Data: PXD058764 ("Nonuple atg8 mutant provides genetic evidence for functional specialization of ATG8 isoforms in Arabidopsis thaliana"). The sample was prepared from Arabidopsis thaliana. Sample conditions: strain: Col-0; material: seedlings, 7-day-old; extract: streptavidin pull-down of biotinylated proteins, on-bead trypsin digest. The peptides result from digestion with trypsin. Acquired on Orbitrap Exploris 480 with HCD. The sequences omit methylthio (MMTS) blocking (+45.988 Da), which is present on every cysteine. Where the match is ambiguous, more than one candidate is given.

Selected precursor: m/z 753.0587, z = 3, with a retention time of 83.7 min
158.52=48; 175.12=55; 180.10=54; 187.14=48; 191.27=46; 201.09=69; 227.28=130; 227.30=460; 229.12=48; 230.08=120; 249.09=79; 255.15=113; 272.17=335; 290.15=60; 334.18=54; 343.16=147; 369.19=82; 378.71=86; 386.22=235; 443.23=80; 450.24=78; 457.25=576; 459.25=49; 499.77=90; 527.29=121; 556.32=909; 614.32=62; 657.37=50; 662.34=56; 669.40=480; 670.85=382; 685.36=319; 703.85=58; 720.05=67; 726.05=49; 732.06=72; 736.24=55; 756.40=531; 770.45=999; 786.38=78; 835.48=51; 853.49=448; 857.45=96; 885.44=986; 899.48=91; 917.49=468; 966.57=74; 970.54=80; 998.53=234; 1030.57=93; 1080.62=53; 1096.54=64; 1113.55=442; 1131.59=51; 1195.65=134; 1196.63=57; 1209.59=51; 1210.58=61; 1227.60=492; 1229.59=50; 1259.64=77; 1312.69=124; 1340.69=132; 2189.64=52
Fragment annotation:
175.12 y1
201.09 int. AE
229.12 int. ID
230.08 int. DN
249.09 int. M[Oxidation]T
255.15 y2-NH3
272.17 y2
334.18 b7-H2O++
343.16 int. IDN
369.19 y3-NH3
378.71 b8++
386.22 y3
443.23 b9++
450.24 y8-H2O++
457.25 y4
459.25 y8++
499.77 b10++
527.29 b5
556.32 y5
614.32 b6
657.37 a7
662.34 b13-NH3++
669.40 y6
670.85 b13++
685.36 b7
756.40 b8
770.45 y7
786.38 b15-NH3++
853.49 y8-CH4SO
857.45 a9
885.44 b9
899.48 y8-H2O
917.49 y8
966.57 y9-CH4SO
970.54 a10
998.53 b10
1030.57 y9
1080.62 y10-CH4SO
1096.54 b11-NH3
1113.55 b11
1195.65 y11-CH4SO
1209.59 b12-H2O
1210.58 b12-NH3
1227.60 b12
1259.64 y11
1312.69 a13
1340.69 b13
Putative peptide: RAGELSAAEIDNLM[Oxidation]TIVANPR
Match probability: 0.99
Molecular formula: C94H161N29O33S | Precursor mass error: +0.5 ppm | Matched intensity: 88% | Cleavages seen: 16 of 20 | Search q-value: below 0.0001 | Stretches of unproven order: R1-L5